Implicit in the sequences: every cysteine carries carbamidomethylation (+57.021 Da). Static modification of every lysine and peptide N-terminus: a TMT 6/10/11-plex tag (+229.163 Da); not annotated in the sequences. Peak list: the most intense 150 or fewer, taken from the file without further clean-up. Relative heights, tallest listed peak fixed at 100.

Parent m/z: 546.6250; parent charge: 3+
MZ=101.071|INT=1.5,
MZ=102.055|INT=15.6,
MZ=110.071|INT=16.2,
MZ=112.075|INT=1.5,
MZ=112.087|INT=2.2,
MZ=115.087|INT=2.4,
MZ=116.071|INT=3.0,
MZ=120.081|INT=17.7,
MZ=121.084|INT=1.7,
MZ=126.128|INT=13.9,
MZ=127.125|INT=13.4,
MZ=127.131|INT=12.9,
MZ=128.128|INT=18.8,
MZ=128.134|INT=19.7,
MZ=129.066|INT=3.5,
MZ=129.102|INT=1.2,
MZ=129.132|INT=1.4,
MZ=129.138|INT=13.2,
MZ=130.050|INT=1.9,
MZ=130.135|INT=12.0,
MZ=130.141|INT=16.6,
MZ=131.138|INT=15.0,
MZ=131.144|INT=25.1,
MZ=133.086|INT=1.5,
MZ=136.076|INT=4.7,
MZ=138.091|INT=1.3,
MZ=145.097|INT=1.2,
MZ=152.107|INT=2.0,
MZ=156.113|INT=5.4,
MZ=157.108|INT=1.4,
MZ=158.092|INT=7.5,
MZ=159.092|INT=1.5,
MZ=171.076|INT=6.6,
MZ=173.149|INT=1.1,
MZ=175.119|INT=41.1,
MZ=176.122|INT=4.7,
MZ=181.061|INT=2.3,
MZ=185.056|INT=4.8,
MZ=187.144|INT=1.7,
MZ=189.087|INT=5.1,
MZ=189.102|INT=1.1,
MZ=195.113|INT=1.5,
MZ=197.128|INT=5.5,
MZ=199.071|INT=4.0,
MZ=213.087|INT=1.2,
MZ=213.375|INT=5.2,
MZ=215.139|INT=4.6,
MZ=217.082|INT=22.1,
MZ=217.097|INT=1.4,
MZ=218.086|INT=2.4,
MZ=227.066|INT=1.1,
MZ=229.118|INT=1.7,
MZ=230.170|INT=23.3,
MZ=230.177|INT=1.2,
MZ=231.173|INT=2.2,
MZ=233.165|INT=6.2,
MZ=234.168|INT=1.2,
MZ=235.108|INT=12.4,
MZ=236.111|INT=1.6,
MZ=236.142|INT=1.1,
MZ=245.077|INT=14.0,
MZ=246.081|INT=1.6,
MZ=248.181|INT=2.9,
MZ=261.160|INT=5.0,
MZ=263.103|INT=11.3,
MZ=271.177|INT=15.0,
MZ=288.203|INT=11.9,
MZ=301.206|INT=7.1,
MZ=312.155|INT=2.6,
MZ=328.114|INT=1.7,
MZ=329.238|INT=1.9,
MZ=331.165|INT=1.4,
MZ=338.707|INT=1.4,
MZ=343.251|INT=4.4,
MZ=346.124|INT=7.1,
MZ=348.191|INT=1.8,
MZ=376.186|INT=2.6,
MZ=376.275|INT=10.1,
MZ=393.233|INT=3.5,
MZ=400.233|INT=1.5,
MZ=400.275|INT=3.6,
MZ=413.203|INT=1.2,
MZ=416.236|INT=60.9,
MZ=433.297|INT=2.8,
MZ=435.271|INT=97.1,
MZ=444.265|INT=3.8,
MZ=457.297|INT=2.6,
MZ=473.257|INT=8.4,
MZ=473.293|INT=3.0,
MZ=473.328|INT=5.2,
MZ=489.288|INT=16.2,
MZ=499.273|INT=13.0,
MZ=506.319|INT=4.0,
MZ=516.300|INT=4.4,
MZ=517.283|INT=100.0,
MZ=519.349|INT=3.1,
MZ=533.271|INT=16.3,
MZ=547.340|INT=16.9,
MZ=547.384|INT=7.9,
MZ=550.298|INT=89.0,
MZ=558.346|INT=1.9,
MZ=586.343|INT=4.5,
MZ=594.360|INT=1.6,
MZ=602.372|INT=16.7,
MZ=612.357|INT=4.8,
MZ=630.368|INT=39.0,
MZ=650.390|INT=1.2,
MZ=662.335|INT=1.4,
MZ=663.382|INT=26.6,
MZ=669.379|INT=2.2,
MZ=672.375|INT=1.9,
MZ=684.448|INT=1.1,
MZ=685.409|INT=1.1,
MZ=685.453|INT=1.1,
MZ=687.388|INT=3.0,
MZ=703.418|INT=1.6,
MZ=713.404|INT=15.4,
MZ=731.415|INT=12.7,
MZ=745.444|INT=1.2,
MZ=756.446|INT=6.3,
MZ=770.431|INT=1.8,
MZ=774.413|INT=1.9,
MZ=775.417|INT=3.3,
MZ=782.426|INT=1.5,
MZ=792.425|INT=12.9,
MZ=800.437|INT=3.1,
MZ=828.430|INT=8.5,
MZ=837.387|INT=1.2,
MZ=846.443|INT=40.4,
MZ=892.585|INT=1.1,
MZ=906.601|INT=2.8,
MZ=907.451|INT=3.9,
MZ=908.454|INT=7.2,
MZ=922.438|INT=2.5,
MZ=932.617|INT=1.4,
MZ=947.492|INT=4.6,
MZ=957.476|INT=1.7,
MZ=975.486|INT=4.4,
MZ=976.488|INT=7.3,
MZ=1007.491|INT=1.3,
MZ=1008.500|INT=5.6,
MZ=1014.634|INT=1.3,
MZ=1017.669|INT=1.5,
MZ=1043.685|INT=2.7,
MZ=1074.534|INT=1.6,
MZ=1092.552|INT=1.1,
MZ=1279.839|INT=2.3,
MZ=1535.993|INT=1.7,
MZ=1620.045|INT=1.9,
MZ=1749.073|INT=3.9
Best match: ADTLTDEIN(+0.98)FLR
Confidence: 99%
Calculated mass: 1636.8511 Da
Backbone bonds with an ion: 11 of 11
Neutral mass: 1636.853 Da
Residues the ladder does not order: none
Peak assignments: {"102.06": "Imm-E", "112.09": "Imm-R-NH3", "120.08": "Imm-F", "121.08": "Imm-F+i", "126.13": "tag reporter", "127.13": "tag reporter", "127.13": "tag reporter", "128.13": "tag reporter", "128.13": "tag reporter", "129.13": "tag reporter", "129.14": "tag reporter", "130.14": "tag reporter", "130.14": "tag reporter", "131.14": "tag reporter", "131.14": "tag reporter", "157.11": "y1-H2O", "158.09": "y1-NH3", "175.12": "y1", "176.12": "y1+i", "187.14": "internal-TL-CO", "189.09": "internal-DT-CO", "197.13": "internal-TL-H2O", "199.07": "internal-DT-H2O", "215.14": "internal-TL", "217.08": "internal-DT", "218.09": "internal-DT+i", "227.07": "internal-DE-H2O", "229.12": "internal-IN(+0.98)", "230.17": "whole tag", "231.17": "whole tag+i", "233.17": "internal-FL-CO", "234.17": "internal-FL-CO+i", "235.11": "internal-N(+0.98)F-CO", "236.11": "internal-N(+0.98)F-CO+i", "245.08": "internal-DE", "246.08": "internal-DE+i", "261.16": "internal-FL", "263.10": "internal-N(+0.98)F", "271.18": "y2-NH3", "288.20": "y2", "301.21": "b1", "328.11": "internal-TDE-H2O", "346.12": "internal-TDE", "376.19": "internal-IN(+0.98)F", "416.24": "b2", "435.27": "y3", "489.29": "a3", "499.27": "b3-H2O", "517.28": "b3", "533.27": "y4-NH3", "550.30": "y4", "602.37": "a4", "612.36": "b4-H2O", "630.37": "b4", "663.38": "y5", "703.42": "a5", "713.40": "b5-H2O", "731.42": "b5", "774.41": "y6-H2O", "792.43": "y6", "828.43": "b6-H2O", "846.44": "b6", "907.45": "y7", "947.49": "a7", "957.48": "b7-H2O", "975.49": "b7", "1008.50": "y8"}

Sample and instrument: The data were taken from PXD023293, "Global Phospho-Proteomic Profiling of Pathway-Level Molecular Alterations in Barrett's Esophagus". The sample was prepared from Homo sapiens. Sample details: material: esophageal biopsy; multiplexed: Barrett's esophagus, paired adjacent normal and non-Barrett's control biopsies. enzyme=trypsin. Instrument used: Q Exactive HF-X. Peaks come from MaxQuant's processed lists, in which most multiply charged fragments are given as 1+.